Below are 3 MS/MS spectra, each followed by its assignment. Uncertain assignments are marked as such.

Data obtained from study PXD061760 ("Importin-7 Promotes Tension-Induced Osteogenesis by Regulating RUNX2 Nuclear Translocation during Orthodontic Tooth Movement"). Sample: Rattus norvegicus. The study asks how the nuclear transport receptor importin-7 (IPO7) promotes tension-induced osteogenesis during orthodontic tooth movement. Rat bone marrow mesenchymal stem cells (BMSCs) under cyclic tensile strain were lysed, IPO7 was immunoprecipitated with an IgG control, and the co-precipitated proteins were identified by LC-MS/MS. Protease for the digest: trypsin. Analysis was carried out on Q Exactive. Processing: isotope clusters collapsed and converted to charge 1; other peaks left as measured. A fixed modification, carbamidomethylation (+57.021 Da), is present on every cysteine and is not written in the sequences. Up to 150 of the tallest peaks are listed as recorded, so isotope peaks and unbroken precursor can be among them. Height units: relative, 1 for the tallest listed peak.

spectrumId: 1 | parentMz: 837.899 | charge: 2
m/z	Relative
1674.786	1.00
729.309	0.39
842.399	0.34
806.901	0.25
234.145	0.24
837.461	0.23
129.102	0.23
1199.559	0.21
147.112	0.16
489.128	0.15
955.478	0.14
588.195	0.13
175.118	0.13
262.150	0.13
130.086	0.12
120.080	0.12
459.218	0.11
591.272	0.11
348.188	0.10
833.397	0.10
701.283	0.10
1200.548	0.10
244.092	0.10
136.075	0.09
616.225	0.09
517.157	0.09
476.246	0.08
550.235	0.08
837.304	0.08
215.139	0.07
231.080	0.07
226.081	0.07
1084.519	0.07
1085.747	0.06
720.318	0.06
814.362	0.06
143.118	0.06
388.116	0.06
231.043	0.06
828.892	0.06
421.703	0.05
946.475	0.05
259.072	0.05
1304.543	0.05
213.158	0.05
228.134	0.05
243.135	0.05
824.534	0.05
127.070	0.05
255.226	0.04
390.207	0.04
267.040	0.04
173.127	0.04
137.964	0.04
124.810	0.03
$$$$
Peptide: M[Oxidation]E[Dehydrated]EEVLLLEDQNSK (medium, 75%) or M[Oxidation]EE[Dehydrated]EVLLLEDQNSK (very low, 10%) or none of these (very low, 15%)
The site of the modification is ambiguous.
Protein match: Myosin-10 (Myh10, Q9JLT0)
Neutral mass: 1673.783 Da
Identified fragments (top candidate): 1674.786 [precursor], 729.309 [b6], 842.399 [b7], 234.145 [y2], 129.102 [y1-H2O], 1199.559 [b10], 147.112 [y1], 955.478 [b8], 130.086 [y1-NH3], 459.218 [y4-NH3], 591.272 [y5], 348.188 [y3], 833.397 [y7], 244.092 [internal-DQ], 616.225 [b5], 517.157 [b4], 476.246 [y4], 215.139 [internal-LE-CO], 231.080 [a2], 1084.519 [b9], 720.318 [y6], 388.116 [b3], 828.892 [precursor-H2O²⁺], 946.475 [y8], 259.072 [b2], 213.158 [internal-VL], 243.135 [internal-LE]

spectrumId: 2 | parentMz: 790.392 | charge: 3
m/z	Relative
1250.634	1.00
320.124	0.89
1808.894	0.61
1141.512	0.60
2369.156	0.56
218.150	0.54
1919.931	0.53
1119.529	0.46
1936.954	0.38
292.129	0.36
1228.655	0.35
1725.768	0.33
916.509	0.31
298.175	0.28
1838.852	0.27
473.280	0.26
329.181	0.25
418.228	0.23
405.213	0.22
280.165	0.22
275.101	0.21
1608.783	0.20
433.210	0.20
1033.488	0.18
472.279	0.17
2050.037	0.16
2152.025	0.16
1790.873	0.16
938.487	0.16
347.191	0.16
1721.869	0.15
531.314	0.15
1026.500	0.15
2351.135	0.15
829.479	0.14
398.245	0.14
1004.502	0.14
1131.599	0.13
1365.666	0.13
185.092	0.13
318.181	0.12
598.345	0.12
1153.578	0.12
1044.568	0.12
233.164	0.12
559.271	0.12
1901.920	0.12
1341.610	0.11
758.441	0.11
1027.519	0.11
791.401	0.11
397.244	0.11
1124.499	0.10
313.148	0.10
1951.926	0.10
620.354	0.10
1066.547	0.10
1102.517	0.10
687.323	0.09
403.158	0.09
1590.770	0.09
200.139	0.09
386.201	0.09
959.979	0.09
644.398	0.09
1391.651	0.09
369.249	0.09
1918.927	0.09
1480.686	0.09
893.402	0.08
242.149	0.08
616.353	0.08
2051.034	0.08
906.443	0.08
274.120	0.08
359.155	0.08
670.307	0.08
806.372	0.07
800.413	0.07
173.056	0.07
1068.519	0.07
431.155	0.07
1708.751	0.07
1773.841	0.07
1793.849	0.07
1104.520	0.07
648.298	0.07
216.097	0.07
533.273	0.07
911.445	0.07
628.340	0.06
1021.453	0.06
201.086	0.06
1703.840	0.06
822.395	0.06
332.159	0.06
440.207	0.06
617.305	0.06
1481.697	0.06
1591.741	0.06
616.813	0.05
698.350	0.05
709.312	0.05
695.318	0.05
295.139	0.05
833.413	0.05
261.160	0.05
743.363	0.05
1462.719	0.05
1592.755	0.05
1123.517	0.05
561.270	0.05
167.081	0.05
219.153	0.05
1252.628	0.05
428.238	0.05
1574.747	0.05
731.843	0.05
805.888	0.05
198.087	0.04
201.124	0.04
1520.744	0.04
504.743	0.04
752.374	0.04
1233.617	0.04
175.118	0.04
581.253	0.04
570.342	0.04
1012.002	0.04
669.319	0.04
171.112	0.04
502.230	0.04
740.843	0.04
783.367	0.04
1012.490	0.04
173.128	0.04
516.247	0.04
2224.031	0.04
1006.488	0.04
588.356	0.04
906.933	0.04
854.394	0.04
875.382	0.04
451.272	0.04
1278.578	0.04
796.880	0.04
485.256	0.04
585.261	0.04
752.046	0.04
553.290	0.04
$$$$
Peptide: not identified
Neutral mass: 2368.154 Da

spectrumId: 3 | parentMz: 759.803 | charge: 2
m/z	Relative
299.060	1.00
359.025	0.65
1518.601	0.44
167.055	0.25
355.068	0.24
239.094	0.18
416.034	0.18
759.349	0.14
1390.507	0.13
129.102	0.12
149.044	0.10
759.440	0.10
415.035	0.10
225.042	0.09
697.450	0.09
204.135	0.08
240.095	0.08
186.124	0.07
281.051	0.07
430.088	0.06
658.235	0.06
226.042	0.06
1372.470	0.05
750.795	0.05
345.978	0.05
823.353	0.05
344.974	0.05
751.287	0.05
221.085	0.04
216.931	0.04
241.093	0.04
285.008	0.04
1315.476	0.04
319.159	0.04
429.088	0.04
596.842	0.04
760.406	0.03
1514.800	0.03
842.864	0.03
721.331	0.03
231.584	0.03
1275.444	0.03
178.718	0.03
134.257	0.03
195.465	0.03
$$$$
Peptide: KGTGDCSDEEVDGK plus a sodium ion in place of a proton (+21.982 Da), site not determined (low, 40%) or none of these (low, 60%)
Neutral mass: 1517.591 Da
Identified fragments: 1518.601 [precursor], 1390.507 [y13], 129.102 [y1-H2O], 204.135 [y2], 186.124 [b2], 658.235 [b12²⁺], 750.795 [precursor-H2O²⁺], 751.287 [precursor-NH3²⁺], 1315.476 [b12], 319.159 [y3]